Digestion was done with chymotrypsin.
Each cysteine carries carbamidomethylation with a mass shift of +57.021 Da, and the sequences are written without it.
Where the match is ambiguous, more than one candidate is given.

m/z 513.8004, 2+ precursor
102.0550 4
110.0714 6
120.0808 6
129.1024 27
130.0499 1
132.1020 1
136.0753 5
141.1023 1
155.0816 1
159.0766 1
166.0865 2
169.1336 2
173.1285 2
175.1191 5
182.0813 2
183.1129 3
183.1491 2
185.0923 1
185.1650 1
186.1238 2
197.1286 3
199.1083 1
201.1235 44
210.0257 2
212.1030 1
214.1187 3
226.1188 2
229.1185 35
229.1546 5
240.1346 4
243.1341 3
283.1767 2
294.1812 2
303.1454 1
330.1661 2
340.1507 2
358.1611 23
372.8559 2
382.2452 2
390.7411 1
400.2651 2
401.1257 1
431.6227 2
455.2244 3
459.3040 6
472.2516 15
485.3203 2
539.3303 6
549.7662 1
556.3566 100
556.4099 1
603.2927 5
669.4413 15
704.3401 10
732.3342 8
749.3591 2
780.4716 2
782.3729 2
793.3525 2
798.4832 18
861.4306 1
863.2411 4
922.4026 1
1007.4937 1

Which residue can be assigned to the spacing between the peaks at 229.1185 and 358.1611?
The gap amounts to 129.0426; the matching residue is glutamate (E) at residue mass 129.0426.

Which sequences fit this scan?
DLEIPGKVR (prob. 0.99)

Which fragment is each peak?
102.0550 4 imm(E)
110.0714 6 unknown
120.0808 6 unknown
129.1024 27 unknown
130.0499 1 unknown
132.1020 1 unknown
136.0753 5 unknown
141.1023 1 unknown
155.0816 1 internal PG
159.0766 1 unknown
166.0865 2 unknown
169.1336 2 unknown
173.1285 2 unknown
175.1191 5 y1
182.0813 2 unknown
183.1129 3 unknown
183.1491 2 unknown
185.0923 1 unknown
185.1650 1 unknown
186.1238 2 internal GK
197.1286 3 unknown
199.1083 1 unknown
201.1235 44 a2
210.0257 2 unknown
212.1030 1 unknown
214.1187 3 unknown
226.1188 2 unknown
229.1185 35 b2
229.1546 5 unknown
240.1346 4 unknown
243.1341 3 internal LE
283.1767 2 internal PGK
294.1812 2 unknown
303.1454 1 unknown
330.1661 2 a3
340.1507 2 b3-H2O
358.1611 23 b3
372.8559 2 unknown
382.2452 2 internal PGKV
390.7411 1 y7-H2O 2+
400.2651 2 unknown
401.1257 1 unknown
431.6227 2 unknown
455.2244 3 unknown
459.3040 6 y4
472.2516 15 unknown
485.3203 2 unknown
539.3303 6 y5-NH3
549.7662 1 unknown
556.3566 100 y5
556.4099 1 unknown
603.2927 5 unknown
669.4413 15 y6
704.3401 10 unknown
732.3342 8 unknown
749.3591 2 unknown
780.4716 2 y7-H2O
782.3729 2 unknown
793.3525 2 unknown
798.4832 18 y7
861.4306 1 unknown
863.2411 4 unknown
922.4026 1 unknown
1007.4937 1 unknown